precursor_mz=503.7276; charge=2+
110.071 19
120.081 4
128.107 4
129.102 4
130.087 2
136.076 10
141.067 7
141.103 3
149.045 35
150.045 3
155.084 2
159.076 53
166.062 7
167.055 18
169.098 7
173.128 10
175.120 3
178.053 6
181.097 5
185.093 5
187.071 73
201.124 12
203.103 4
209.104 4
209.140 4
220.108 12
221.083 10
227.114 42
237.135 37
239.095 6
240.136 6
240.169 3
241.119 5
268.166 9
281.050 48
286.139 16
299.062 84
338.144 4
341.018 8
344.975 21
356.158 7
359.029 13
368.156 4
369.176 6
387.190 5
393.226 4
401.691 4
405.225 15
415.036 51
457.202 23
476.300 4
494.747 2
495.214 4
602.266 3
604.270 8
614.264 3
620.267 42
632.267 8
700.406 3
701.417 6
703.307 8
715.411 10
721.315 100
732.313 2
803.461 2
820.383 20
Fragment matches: 110.071 Imm-H, 136.076 Imm-Y, 159.076 a2+, 173.128 int(VT-CO), 187.071 b2+, 201.124 int(VT), 209.104 y2-H2O+, 227.114 y2+, 286.139 b3+, 338.144 y3-H2O+, 356.158 y3+, 368.156 int(TEH), 369.176 b4-H2O+, 387.190 b4+, 401.691 y7-H2O++, 457.202 y4+, 495.214 precursor-NH3++, 620.267 y5+, 703.307 y6-H2O+, 721.315 y6+, 820.383 y7+
Suggested sequence: DAVTYTEHA
Est. probability: 99%
PTMs: none; Intensity explained: 48%; Bonds covered: 6 of 8; From protein: Histone H4 (H4C1, P62805); Organism: Homo sapiens; Observed mass: 1005.441 Da; Stretches of unproven order: D1-A2, H8-A9

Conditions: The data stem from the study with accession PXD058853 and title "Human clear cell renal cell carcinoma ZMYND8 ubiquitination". Species sampled: Homo sapiens. Sample details: strain: HEK293T; material: cell lysate immunoprecipitate; genotype: overexpression of tagged ZMYND8, ubiquitin and SPOP. Digestion of the proteins employed trypsin. Spectrometer: LTQ Orbitrap Elite. The software merged each recognised isotope cluster into one peak at charge 1.